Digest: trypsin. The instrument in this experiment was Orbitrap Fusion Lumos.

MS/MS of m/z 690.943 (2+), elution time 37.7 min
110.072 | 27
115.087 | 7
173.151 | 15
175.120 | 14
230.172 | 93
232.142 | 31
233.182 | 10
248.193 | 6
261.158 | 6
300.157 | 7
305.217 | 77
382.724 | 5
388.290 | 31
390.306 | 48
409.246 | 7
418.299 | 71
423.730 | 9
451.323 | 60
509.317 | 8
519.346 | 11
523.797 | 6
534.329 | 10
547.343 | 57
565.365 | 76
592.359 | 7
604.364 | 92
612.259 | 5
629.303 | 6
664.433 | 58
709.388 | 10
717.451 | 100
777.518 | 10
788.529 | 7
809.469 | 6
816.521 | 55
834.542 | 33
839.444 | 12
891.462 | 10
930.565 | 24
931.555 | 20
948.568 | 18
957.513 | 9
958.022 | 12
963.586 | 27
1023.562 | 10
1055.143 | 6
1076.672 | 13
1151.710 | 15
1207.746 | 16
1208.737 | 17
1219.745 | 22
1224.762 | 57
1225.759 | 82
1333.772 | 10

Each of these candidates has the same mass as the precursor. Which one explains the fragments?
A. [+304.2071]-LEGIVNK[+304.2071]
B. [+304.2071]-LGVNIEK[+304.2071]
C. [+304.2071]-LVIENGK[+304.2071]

A; [+304.2071]-LEGIVNK[+304.2071]. Compare the matched b and y ions: 12 for A, 4 for B and 4 for C.

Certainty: 99%
Fragment annotation:
  300.157 int. EGI
  305.217 whole tag
  390.306 a1
  418.299 b1
  451.323 y1
  519.346 a2
  547.343 b2
  565.365 y2
  604.364 b3
  664.433 y3
  717.451 b4
  777.518 y4
  788.529 a5
  816.521 b5
  834.542 y5
  930.565 b6
  963.586 y6